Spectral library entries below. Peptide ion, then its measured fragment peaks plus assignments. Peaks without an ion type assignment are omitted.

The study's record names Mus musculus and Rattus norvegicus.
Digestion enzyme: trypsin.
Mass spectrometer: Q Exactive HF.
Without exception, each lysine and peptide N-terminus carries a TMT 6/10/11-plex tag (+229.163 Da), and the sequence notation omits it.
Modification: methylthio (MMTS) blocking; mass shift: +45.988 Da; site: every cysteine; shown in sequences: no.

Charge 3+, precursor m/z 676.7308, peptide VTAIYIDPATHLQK
pk 110.071 22 Imm-H
pk 136.075 17 Imm-Y
pk 230.169 100 tag ion
pk 301.241 9 a1
pk 329.236 11 b1
pk 376.273 28 y1
pk 377.740 7 y4(2+)
pk 430.284 13 b2
pk 501.320 21 b3
pk 504.332 14 y2
pk 512.308 30 y7(2+)
pk 614.404 21 b4
pk 617.416 15 y3
pk 777.467 8 b5
pk 1005.576 24 b7
How sure: 0.99

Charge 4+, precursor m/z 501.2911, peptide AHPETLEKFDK
pk 110.071 32 Imm-H
pk 120.080 6 Imm-F
pk 199.106 21 int(PE-CO)
pk 219.635 5 b2(2+)
pk 227.101 19 int(PE)
pk 230.169 100 tag ion
pk 273.211 32 a1
pk 301.205 65 b1
pk 310.138 5 int(PET-H2O)
pk 328.148 10 int(PET)
pk 332.682 12 b4(2+)
pk 374.200 7 b5-H2O(2+)
pk 376.273 33 y1
pk 410.269 35 a2
pk 438.263 92 b2
pk 491.300 11 y2
pk 498.314 13 y4(2+)
pk 522.301 9 y9(3+)
pk 562.836 24 y5(2+)
pk 619.377 20 y6(2+)
pk 638.367 10 y3
pk 669.901 49 y7(2+)
pk 734.422 17 y8(2+)
pk 782.948 5 y9(2+)
How sure: 0.99

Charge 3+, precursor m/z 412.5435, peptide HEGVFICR
pk 110.071 7 Imm-H
pk 112.086 5 Imm-R-NH3
pk 120.080 100 Imm-F
pk 158.091 15 y1-NH3
pk 175.118 34 y1
pk 184.117 5 b1(2+)
pk 187.070 11 int(EG)
pk 230.169 72 tag ion
pk 248.638 4 b2(2+)
pk 277.149 5 b3(2+)
pk 307.087 15 y2-NH3
pk 324.114 26 y2
pk 326.683 5 b4(2+)
pk 339.232 21 a1
pk 367.227 50 b1
pk 437.197 34 y3
pk 496.268 6 b2
pk 525.296 7 a3
pk 553.290 47 b3
pk 584.265 56 y4
pk 624.363 10 a4
pk 652.358 15 b4
pk 683.334 6 y5
pk 740.356 6 y6
How sure: 0.99

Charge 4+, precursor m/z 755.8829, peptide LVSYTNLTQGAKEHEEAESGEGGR
pk 110.071 20 Imm-H
pk 136.075 40 Imm-Y
pk 158.091 8 y1-NH3
pk 175.118 7 y1
pk 230.169 100 tag ion
pk 289.160 6 y3
pk 315.258 7 a1
pk 343.252 31 b1
pk 442.321 20 b2
pk 501.360 6 a3
pk 511.341 8 b3-H2O
pk 529.351 38 b3
pk 562.256 8 y6
pk 664.417 6 a4
pk 674.405 8 b4-H2O
pk 692.415 31 b4
pk 751.633 10 parent-NH3(4+)
pk 775.448 6 b5-H2O
pk 793.463 17 b5
pk 886.419 22 y15(2+)
pk 886.921 33 y15(2+) isotope
pk 891.372 8 y9
pk 907.502 33 b6
pk 932.531 9 b13(2+)
pk 950.448 25 y16(2+)
pk 1000.974 22 y17(2+)
How sure: 0.99

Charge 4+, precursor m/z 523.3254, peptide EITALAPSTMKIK
pk 230.169 96 tag ion
pk 331.215 16 a1
pk 359.211 40 b1
pk 376.273 33 y1
pk 421.599 14 y7(3+)
pk 423.810 13 y3(2+)
pk 444.298 8 a2
pk 472.294 23 b2
pk 489.329 9 y4(2+)
pk 489.360 13 y2
pk 539.853 19 y5(2+)
pk 555.330 22 b3-H2O
pk 573.341 42 b3
pk 583.369 34 y6(2+)
pk 616.385 10 a4
pk 626.368 13 b4-H2O
pk 631.895 100 y7(2+)
pk 644.378 88 b4
pk 667.413 11 y8(2+)
pk 757.461 44 b5
pk 828.498 19 b6
How sure: 0.99

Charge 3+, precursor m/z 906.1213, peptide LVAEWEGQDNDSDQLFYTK
pk 120.080 19 Imm-F
pk 136.075 13 Imm-Y
pk 159.091 24 Imm-W
pk 185.055 8 int(DS-H2O)
pk 186.086 9 int(GQ)
pk 203.065 9 int(DS)
pk 230.076 9 int(DN)
pk 230.169 100 tag ion
pk 244.091 11 int(QD)
pk 315.257 33 a1
pk 343.252 73 b1
pk 345.102 5 int(DND)
pk 376.273 58 y1
pk 414.325 13 a2
pk 442.320 65 b2
pk 477.320 83 y2
pk 485.362 5 a3
pk 513.357 55 b3
pk 614.404 18 a4
pk 622.372 5 y3-H2O
pk 640.383 94 y3
pk 642.398 95 b4
pk 787.450 100 y4
pk 800.480 10 a5
pk 828.476 38 b5
pk 900.534 27 y5
pk 957.519 56 b6
pk 1014.540 13 b7
pk 1028.594 5 y6
pk 1142.598 21 b8
pk 1257.625 12 b9
pk 1486.692 5 b11
How sure: 0.99